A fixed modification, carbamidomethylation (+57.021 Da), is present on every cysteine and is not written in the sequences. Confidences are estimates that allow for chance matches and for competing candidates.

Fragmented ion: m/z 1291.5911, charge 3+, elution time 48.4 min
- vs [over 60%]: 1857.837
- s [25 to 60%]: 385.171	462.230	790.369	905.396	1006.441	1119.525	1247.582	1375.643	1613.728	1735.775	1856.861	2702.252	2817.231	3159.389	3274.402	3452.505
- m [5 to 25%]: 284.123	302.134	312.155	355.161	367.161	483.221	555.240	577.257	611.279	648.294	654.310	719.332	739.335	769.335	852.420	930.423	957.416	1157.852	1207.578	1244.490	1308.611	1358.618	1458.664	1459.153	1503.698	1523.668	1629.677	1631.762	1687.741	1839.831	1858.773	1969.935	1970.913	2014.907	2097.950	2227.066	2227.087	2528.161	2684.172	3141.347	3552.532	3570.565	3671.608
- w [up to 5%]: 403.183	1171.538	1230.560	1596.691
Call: AETTPVDNEVDSSDADKQLPEQQQQLTDAAADSAER
How sure: 99%
Chemical formula: C156H250N46O69 | Calculated monoisotopic mass: 3871.7468 Da | Matched intensity: 67% | Precursor neutral mass: 3871.751 Da | Order not fixed by the main ion series: A1-T3, P5-D7, N8-E9, V10-D11, D14-D16, K17-L19, P20-E21, S33-R36
Annotation: 284.123 = b3-18; 302.134 = b3; 312.155 = PVD internal; 355.161 = PEQ internal; 385.171 = b4-18; 403.183 = b4; 462.230 = y4; 483.221 = PEQQ internal; 555.240 = PVDNE internal; 577.257 = y5; 611.279 = PEQQQ internal; 648.294 = y6; 654.310 = PVDNEV internal; 719.332 = y7; 739.335 = PEQQQQ internal; 790.369 = y8; 905.396 = y9; 957.416 = b9; 1006.441 = y10; 1119.525 = y11; 1230.560 = y12-17; 1247.582 = y12; 1358.618 = y13-17; 1375.643 = y13; 1458.664 = y27^2+; 1503.698 = y14; 1613.728 = y15-18; 1631.762 = y15; 1735.775 = y32^2+; 1839.831 = y17-18; 1857.837 = y17; 2227.087 = y20; 2528.161 = y23; 2702.252 = y25; 3159.389 = y29; 3552.532 = b34-17

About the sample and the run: The biological source of the sample is Sordaria macrospora. Conditions of this sample: strain: R19027 (wild type); genotype: wild type; genome: PRJNA391581; material: mycelium; time: 7 days; medium: BMM liquid medium; method: trypsin digestion, pH 8. The digest was prepared with trypsin.